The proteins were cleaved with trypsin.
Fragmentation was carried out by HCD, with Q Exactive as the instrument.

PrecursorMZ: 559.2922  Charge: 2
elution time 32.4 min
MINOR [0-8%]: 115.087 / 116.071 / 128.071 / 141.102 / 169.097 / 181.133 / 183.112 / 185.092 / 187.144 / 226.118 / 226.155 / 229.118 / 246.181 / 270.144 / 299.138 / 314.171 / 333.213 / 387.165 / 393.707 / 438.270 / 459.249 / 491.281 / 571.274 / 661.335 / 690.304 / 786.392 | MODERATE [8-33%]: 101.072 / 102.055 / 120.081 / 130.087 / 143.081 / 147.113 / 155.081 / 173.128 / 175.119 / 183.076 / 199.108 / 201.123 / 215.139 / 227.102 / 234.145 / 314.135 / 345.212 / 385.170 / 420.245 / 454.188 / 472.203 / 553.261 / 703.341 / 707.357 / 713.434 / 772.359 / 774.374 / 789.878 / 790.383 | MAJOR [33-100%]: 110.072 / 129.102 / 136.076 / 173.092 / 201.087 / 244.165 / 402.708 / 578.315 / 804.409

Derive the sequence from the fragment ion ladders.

The precursor appears at m/z 559.2922 with charge 2+; its neutral mass is 1116.570 Da.

y series, C-terminal end first, starting from the mass of water plus a proton (19.018):
y1 147.113: +128.095 = K
y2 234.145: +87.032 = S
y3 333.213: +99.068 = V
y4 420.245: +87.032 = S
y5 491.281: +71.036 = A
y6 578.315: +87.034 = S
y7 707.357: +129.042 = E
y8 804.409: +97.052 = P
The gap from the last y ion to the whole peptide (MH+) is 313.17, which corresponds to a gap, left open

b series, reading in from the N-terminus, initial value a proton (1.007):
b2 201.087: +200.080 = tentatively A + E, or C + P, order unknown
b3 314.171: +113.084 = L/I

Combined: <200.080>LPESASVSK. These steps give only the mass of each gap. L is written for L/I.

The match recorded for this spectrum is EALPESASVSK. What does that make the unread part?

EA weighs 200.080, for the gap of 200.080.
Total: 1116.566 Da calculated, 1116.570 Da from the precursor.

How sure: 0.99
Peaks accounted for: 102.06 a1, 129.10 y1-H2O, 130.09 y1-NH3, 147.11 y1, 173.09 a2, 183.08 b2-H2O, 199.11 internal PE-CO, 201.09 b2, 227.10 internal PE, 234.15 y2, 314.14 internal PES, 314.17 b3, 333.21 y3, 385.17 internal PESA, 393.71 y8-H2O^2+, 402.71 y8^2+, 420.25 y4, 459.25 y9^2+, 472.20 internal PESAS, 491.28 y5, 571.27 internal PESASV, 578.32 y6, 707.36 y7, 786.39 y8-H2O, 804.41 y8